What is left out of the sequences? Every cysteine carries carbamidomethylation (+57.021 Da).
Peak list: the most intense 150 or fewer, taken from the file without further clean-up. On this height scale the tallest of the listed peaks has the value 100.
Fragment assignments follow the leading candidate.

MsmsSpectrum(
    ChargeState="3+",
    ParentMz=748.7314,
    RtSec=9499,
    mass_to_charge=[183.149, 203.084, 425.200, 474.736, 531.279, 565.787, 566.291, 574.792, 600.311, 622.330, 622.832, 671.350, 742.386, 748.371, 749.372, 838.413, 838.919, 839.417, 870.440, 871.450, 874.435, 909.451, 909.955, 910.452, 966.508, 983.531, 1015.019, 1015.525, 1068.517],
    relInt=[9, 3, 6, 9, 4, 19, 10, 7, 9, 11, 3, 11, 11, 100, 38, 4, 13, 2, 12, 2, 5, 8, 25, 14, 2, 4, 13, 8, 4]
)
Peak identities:
565.787  b10-H2O++
870.440  y9
742.386  y8
622.330  b11-H2O++
671.350  y7
566.291  b10-H2O++ M+1
474.736  b8++
600.311  y6
574.792  b10++
425.200  b7++
531.279  b9++
983.531  y10
622.832  b11-H2O++ M+1
871.450  y9 M+1
966.508  y10-NH3
Candidate peptides:
- NSRPHQEVLSLLQAAGAEAPR [good, 90%]
Modifications: none | Calculated mass: 2243.1771 Da | Share of listed intensity explained: 32% | Protein's organism: Pseudomonas putida

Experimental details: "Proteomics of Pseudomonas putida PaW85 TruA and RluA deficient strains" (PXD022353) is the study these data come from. In terms of species, the sample is from Pseudomonas putida KT2440. Conditions of this sample: strain: PaW85 (KT2440 isogenic); material: whole cells; genotype: wild type; medium: M9 glucose + casamino acids; time: mid-log phase. Digestion of the proteins employed trypsin. The mass spectrometer was LTQ Orbitrap XL.